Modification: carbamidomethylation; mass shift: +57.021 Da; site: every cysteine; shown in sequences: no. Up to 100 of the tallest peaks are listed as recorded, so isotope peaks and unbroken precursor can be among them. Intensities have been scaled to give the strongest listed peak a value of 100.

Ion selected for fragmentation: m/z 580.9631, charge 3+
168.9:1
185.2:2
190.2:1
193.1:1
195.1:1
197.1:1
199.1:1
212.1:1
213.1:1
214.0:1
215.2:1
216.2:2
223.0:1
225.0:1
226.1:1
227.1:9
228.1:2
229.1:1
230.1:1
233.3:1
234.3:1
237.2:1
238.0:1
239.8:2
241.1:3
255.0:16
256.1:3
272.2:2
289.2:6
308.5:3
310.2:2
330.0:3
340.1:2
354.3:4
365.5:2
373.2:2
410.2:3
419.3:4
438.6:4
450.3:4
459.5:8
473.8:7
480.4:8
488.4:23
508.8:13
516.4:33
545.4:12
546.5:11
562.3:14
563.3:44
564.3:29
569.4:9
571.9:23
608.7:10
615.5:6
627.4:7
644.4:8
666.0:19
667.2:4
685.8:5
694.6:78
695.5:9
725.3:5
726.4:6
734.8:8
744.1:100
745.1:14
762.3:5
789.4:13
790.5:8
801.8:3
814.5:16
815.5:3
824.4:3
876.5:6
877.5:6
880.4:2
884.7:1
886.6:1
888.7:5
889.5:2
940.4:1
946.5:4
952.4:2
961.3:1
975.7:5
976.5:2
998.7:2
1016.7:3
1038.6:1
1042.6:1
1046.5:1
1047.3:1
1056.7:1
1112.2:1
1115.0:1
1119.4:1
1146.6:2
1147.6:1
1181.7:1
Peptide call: (+26)-LDVGNAEVKLEEENR
Reliability: moderate, 75%
Not ruled out: none
Neutral mass: 1739.867 Da
Peaks accounted for: 227.1 (a(2)), 255.0 (b(2)), 272.2 (y(2)-NH3), 289.2 (y(2)), 459.5 (y(7)^2), 508.8 (y(8)^2), 608.7 (y(10)^2), 666.0 (y(11)^2), 694.6 (y(12)^2), 725.3 (b(7)), 744.1 (y(13)^2), 789.4 (y(6)), 790.5 (y(6) isotope), 824.4 (b(8)), 952.4 (b(9)), 1016.7 (y(8))

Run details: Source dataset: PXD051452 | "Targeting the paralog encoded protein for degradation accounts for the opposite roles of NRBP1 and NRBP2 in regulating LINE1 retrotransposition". The sample originates from Homo sapiens. CHAPS lysis, anti-NRBP1/2 or IgG immunoprecipitation on Protein G Dynabeads, 4–12% Bis-Tris gel, in-gel trypsin digestion; nanoLC C18 on LTQ Orbitrap XL (TOP5) or Orbitrap Elite (TOP25), data-dependent acquisition. Conditions of this sample: strain: MCF-7; material: cells; extract: immunoprecipitate, in-gel trypsin digest. Peptides were produced with trypsin as the protease. The fragment scans are low resolution (about ±0.5 m/z).